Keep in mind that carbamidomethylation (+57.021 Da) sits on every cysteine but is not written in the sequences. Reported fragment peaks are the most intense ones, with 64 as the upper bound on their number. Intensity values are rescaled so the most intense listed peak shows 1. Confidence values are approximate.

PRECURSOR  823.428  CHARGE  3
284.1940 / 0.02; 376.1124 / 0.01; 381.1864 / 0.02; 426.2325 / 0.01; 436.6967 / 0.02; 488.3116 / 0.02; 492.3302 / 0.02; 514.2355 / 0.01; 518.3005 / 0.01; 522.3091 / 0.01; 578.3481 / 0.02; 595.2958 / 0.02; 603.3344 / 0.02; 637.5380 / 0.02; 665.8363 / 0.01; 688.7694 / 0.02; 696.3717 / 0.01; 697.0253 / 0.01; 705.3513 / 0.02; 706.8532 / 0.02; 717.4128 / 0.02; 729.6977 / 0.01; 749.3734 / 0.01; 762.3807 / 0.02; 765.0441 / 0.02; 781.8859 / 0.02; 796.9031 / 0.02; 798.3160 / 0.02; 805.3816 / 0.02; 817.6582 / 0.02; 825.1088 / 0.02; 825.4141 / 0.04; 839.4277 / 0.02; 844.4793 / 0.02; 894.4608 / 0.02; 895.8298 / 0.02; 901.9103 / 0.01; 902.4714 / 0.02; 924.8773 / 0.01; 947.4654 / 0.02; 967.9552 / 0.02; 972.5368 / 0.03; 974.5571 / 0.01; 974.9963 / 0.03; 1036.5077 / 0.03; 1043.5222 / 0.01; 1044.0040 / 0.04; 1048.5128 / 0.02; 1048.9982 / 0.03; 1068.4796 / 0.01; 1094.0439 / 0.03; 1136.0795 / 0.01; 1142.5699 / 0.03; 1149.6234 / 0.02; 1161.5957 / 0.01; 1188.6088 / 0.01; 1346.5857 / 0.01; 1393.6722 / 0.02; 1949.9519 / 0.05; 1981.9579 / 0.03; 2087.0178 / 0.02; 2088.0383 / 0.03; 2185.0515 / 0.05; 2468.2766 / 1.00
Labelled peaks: 2468.2766 [precursor], 2185.0515 [y19], 972.5368 [y8], 974.9963 [y17++], 1142.5699 [y20++], 844.4793 [y7], 1048.5128 [b19++], 781.8859 [y13++], 284.1940 [b3], 705.3513 [b13++], 1149.6234 [b11], 488.3116 [y4], 603.3344 [y5], 1188.6088 [y10], 1043.5222 [y18++], 1161.5957 [b21++]
Best hit: AIVVHGSELKDMESQQLDDILK
Certainty: 90%
Competing matches: none in contention
Modified residues: none
Monoisotopic mass: 2467.2628 Da
Source protein: Sodium/potassium-transporting ATPase subunit alpha-4 (Atp1a4, Q9WV27)
Order not shown by the fragments: A1-I2, G6-L9, K10-D11, Q16-L17

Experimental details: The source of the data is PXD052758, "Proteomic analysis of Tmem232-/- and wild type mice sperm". organism=Mus musculus. Recorded for this sample: material: sperm from caudal epididymis; time: 8 weeks old; multiplexed genotypes: Tmem232 knockout and wild type. For digestion, trypsin was used. Recorded on timsTOF Pro. Peaks come from MaxQuant's processed lists, in which most multiply charged fragments are given as 1+.